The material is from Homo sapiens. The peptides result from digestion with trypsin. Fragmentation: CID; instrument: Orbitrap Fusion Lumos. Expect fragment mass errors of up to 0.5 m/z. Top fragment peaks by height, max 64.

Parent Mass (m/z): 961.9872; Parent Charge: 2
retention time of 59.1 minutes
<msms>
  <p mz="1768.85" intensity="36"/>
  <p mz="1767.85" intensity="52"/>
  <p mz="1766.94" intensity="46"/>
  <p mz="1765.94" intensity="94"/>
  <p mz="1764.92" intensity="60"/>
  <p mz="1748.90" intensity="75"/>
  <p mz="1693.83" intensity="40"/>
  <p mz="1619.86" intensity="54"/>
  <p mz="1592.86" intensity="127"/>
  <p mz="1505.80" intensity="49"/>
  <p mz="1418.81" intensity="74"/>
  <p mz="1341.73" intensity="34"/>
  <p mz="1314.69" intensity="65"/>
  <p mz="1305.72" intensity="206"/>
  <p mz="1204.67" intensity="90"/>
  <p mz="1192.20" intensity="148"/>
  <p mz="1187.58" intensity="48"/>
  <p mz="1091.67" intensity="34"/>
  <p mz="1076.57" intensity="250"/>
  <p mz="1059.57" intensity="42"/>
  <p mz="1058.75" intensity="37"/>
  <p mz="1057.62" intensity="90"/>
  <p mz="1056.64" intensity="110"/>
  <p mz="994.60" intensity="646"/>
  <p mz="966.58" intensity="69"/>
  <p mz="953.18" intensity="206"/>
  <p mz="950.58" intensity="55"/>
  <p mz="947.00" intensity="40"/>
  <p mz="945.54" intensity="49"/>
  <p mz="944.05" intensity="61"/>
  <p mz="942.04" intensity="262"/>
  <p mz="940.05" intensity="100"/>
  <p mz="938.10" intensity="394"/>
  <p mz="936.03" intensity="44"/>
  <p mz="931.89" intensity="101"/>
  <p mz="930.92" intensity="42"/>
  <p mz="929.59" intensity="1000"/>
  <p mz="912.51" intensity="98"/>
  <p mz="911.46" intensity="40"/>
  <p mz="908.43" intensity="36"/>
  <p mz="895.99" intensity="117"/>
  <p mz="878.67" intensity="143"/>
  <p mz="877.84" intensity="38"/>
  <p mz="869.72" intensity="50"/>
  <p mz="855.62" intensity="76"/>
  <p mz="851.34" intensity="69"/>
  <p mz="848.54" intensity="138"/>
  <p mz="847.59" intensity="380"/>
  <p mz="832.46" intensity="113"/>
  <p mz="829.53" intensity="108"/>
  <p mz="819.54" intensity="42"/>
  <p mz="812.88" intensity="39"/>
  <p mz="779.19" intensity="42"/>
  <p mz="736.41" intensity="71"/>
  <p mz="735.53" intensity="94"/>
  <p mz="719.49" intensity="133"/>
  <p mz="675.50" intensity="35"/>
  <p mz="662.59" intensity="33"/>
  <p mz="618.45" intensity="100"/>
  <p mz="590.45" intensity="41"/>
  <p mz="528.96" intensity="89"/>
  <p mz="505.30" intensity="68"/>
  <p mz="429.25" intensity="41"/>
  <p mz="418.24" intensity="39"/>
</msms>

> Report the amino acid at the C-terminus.
R (arginine).

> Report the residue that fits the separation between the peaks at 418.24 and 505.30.
Subtraction gives 87.06, which matches the residue mass of serine (S) (87.03).

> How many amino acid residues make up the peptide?
15 residues long.

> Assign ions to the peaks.
735.53 (y6), 832.46 (y7 +P), 929.59 (y8 +P), 1076.57 (y9 +F), 1204.67 (y10 +Q), 1305.72 (y11 +T), 1418.81 (y12 +L), 1505.80 (y13 +S), 1592.86 (y14 +S), 418.24 (b2 +[TMT6plex]-TS), 505.30 (b3 +S), 618.45 (b4 +L), 719.49 (b5 +T), 847.59 (b6 +Q), 994.60 (b7 +F), 1091.67 (b8 +P), 1619.86 (b13), 1748.90 (b14 +E), 911.46 (y8-H2O), 912.51 (y8-NH3), 1059.57 (y9-NH3), 1187.58 (y10-NH3), 829.53 (b6-H2O), 590.45 (a4), 819.54 (a6), 966.58 (a7), 953.18 (precursor-H2O²⁺), 848.54 (b6 M+1)

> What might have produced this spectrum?
1) [TMT6plex]-TSSLTQFPPSQSEER, firm, 99%

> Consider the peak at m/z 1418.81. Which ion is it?
At m/z 1418.81 the ion is y12, which denotes the last 12 residues (LTQFPPSQSEER), charge 1+.

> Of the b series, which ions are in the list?
b2, b3, b4, b5, b6, b7, b8, b13 and b14.

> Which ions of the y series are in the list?
y6, y7, y8, y9, y10, y11, y12, y13 and y14.

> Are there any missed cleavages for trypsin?
No missed sites.